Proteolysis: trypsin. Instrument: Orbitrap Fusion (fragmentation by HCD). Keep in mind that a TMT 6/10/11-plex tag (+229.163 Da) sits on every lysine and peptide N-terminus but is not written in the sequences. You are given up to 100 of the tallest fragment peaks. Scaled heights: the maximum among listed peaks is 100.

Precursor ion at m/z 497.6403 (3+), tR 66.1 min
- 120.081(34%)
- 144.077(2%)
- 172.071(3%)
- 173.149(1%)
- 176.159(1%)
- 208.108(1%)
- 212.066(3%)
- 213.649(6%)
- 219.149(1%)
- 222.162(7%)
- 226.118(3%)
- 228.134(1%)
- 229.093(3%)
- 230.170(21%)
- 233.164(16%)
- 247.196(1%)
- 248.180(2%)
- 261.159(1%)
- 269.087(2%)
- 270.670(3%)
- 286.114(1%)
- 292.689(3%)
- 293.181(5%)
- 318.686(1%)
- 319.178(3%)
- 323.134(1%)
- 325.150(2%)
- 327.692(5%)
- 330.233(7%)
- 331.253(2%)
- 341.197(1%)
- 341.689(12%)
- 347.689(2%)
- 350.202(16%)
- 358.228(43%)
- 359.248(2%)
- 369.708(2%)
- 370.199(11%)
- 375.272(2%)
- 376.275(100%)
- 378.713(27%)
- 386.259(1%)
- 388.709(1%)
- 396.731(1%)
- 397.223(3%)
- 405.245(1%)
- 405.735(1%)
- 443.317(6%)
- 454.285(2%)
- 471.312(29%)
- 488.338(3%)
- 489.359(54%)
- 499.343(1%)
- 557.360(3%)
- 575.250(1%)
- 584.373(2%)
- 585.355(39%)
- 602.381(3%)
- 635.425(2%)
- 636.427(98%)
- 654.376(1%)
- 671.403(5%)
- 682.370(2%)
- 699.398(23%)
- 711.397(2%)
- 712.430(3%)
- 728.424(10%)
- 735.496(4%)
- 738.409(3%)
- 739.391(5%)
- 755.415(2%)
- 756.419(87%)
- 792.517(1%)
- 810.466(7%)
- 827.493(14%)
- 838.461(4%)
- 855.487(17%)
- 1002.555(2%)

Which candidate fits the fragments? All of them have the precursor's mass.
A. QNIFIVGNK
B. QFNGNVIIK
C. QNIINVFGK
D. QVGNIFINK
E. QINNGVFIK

E (QINNGVFIK). Matches among the b and y ions: 3 for A, 4 for B, 3 for C, 2 for D and 12 for E.

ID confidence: high, 99%
Matched peaks:
120.081 → imm. F
144.077 → int NG-CO
172.071 → int NG
228.134 → int IN
229.093 → int NN
230.170 → whole tag
233.164 → int FI-CO
261.159 → int FI
286.114 → int NNG
330.233 → a1
358.228 → b1
359.248 → y1-NH3
376.275 → y1
443.317 → a2
454.285 → b2-NH3
471.312 → b2
489.359 → y2
557.360 → a3
585.355 → b3
636.427 → y3
671.403 → a4
682.370 → b4-NH3
699.398 → b4
728.424 → a5
735.496 → y4
738.409 → b5-H2O
739.391 → b5-NH3
756.419 → b5
792.517 → y5
827.493 → a6
838.461 → b6-NH3
855.487 → b6
1002.555 → b7